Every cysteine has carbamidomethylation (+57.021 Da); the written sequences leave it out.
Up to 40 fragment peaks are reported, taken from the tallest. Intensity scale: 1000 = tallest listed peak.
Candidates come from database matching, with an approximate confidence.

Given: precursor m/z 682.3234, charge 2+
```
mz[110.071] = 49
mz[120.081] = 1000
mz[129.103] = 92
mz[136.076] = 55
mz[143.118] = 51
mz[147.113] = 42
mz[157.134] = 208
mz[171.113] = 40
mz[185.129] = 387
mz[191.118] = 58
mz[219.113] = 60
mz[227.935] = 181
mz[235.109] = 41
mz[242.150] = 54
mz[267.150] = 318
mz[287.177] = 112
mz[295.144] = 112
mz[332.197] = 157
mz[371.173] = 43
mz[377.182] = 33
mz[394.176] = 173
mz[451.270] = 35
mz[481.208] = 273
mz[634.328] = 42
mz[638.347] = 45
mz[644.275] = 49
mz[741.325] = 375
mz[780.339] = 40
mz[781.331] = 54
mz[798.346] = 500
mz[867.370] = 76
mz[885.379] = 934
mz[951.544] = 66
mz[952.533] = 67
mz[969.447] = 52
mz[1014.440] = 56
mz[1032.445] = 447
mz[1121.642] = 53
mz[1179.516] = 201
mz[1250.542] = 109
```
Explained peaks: Imm-F 120.08, y1-H2O 129.10, Imm-Y 136.08, y1 147.11, a2 157.13, b2 185.13, AF-CO internal 191.12, AF internal 219.11, FS internal 235.11, FF-CO internal 267.15, FF internal 295.14, b3 332.20, y3 394.18, y4 481.21, y5 644.28, y6 741.33, y7-H2O 780.34, y7 798.35, y8-H2O 867.37, y8 885.38, y9-H2O 1014.44, y9 1032.45, y10 1179.52, y11 1250.54
Top hit: LAFFSGPYSCSK [99%]
Mass error: +3.2 ppm
Share of listed intensity explained: 85%
Order not shown by the fragments: C10-S11

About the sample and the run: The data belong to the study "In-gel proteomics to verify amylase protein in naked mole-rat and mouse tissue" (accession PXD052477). Organisms in this study: Mus musculus and Heterocephalus glaber. Sample details: extract: in-gel tryptic digest. Digestion of the proteins employed trypsin. Spectra were recorded on Orbitrap Exploris 480 using HCD fragmentation.